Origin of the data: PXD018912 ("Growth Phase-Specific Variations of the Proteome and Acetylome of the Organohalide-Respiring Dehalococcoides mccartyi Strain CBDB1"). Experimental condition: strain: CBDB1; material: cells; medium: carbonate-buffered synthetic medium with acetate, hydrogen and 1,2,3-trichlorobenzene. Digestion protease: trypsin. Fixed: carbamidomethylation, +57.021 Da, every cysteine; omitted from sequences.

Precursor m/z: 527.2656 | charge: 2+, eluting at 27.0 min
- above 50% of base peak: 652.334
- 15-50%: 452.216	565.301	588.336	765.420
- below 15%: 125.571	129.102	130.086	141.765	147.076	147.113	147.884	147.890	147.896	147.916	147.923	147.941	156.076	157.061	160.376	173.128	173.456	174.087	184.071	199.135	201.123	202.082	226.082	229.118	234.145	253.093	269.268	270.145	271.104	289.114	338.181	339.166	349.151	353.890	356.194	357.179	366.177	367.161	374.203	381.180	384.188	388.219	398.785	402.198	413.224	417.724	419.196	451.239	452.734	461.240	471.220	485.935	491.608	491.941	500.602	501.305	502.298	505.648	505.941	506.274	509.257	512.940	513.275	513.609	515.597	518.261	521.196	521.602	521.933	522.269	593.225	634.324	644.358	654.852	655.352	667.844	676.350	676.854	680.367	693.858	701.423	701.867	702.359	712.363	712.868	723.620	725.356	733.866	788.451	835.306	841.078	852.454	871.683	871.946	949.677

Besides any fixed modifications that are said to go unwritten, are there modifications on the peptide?
Yes, it bears oxidation on M9.

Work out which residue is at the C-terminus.
Lysine [K].

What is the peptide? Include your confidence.
GGSSLSLAM[+15.9949]SK
Confidence: 99%

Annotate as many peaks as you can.
y1 +K 147.113, y2 +S 234.145, y3 +M[+15.9949] 381.180, y4 +A 452.216, y5 +L 565.301, y6 +S 652.334, y7 +L 765.420, y8 +S 852.454, b3 +GGS 202.082, b4 +S 289.114, b5 +L 402.198, y1-H2O 129.102, y1-NH3 130.086, y4-CH4SO 388.219, y5-CH4SO 501.305, y6-CH4SO 588.336, y6-H2O 634.324, y7-CH4SO 701.423, y7-H2O^2+ 374.203, y8-CH4SO 788.451, y8-H2O^2+ 417.724, y9-H2O^2+ 461.240, b3-H2O 184.071, b4-H2O 271.104, b5-H2O 384.188, b6-H2O 471.220, a3 174.087, precursor-H2O^2+ 518.261, internal-SL-CO 173.128, internal-SL 201.123, internal-SLAM[+15.9949] 419.196